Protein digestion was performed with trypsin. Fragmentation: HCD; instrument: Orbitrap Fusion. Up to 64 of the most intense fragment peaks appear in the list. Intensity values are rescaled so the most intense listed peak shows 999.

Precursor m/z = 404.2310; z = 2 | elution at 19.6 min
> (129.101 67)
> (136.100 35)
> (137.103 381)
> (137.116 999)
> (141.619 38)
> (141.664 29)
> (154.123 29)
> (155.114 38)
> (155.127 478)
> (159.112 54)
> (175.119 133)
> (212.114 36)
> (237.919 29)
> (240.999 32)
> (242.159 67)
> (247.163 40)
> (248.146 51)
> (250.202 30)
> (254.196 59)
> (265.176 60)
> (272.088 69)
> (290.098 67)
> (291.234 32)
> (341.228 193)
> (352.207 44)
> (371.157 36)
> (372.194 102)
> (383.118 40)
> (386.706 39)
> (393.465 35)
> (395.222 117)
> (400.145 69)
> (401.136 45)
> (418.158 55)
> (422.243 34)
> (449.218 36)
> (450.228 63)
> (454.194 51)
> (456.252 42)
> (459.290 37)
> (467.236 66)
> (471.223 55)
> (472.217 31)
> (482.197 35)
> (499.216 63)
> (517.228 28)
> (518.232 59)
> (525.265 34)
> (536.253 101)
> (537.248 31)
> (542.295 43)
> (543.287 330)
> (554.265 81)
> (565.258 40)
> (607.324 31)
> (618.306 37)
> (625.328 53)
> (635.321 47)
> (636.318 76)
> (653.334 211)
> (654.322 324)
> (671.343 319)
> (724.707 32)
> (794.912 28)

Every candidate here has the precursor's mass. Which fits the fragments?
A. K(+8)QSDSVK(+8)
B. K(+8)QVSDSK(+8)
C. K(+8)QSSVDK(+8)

A
Matches (b and y ions) = 11 for A, 6 for B and 7 for C.

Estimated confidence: 0.99
Fragment assignments:
137.116 → y1-18
155.127 → y1
543.287 → y5
654.322 → y6-17
671.343 → y6
653.334 → b6
341.228 → y3
395.222 → parent-18^2
536.253 → b5-18
554.265 → b5
272.088 → int. SDS-18
290.098 → int. SDS
467.236 → b4
265.176 → b2
254.196 → y2
418.158 → int. QSDS
248.146 → b2-17
635.321 → b6-18
352.207 → b3
456.252 → y4
247.163 → b2-18